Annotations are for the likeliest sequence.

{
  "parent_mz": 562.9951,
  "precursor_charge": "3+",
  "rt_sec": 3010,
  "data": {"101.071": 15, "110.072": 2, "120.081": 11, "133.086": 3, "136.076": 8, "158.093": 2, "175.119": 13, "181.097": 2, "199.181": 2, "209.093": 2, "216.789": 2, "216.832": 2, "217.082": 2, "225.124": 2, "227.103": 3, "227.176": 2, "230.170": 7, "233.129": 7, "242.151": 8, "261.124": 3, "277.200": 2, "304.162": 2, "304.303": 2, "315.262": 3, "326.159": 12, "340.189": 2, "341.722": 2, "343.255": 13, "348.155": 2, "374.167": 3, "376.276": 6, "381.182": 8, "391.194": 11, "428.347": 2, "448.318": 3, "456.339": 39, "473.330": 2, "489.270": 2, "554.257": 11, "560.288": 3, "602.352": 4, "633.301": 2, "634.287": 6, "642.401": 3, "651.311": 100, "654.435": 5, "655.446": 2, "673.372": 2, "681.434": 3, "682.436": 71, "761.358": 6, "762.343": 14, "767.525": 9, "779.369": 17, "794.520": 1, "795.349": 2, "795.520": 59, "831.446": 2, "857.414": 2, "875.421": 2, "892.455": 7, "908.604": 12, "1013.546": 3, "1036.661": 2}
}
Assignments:
m/z 175.119: y1 +R
m/z 304.162: y2 +E
m/z 391.194: y3 +S
m/z 554.257: y4 +Y
m/z 651.311: y5 +P
m/z 326.159: y5 2+
m/z 779.369: y6 +Q
m/z 892.455: y7 +L
m/z 343.255: b1 +(+229.16)-L
m/z 456.339: b2 +L
m/z 682.436: b4 +PE
m/z 795.520: b5 +L
m/z 908.604: b6 +L
m/z 1036.661: b7 +Q
m/z 158.093: y1-NH3
m/z 374.167: y3-NH3
m/z 633.301: y5-H2O
m/z 634.287: y5-NH3
m/z 761.358: y6-H2O
m/z 762.343: y6-NH3
m/z 381.182: y6-H2O 2+
m/z 875.421: y7-NH3
m/z 315.262: a1
m/z 428.347: a2
m/z 767.525: a5
m/z 199.181: internal LL-CO
m/z 209.093: internal PE-H2O
m/z 217.082: internal SE
m/z 227.103: internal PE
m/z 227.176: internal LL
m/z 233.129: internal PY-CO
m/z 242.151: internal LQ
m/z 261.124: internal PY
m/z 340.189: internal LPE
m/z 348.155: internal PYS
m/z 101.071: Q immonium
m/z 136.076: Y immonium
m/z 230.170: tag ion
Interpretation: (+229.16)-LLPELLQPYSER
Conf.: high, 99%
Modified residues: a TMT 6/10/11-plex tag on the N-terminus | Calculated mass: 1685.9555 Da | Intensity explained: 87% | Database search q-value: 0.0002 | Organism: Rattus norvegicus | Observed mass: 1685.963 Da

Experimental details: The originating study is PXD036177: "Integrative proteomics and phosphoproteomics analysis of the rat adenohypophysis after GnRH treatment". Sample: Rattus norvegicus. Sample conditions: material: adenohypophysis; multiplexed conditions: negative control and GnRH (gonadorelin) treated. The proteins underwent trypsin digestion. Instrument: Q Exactive HF, HCD.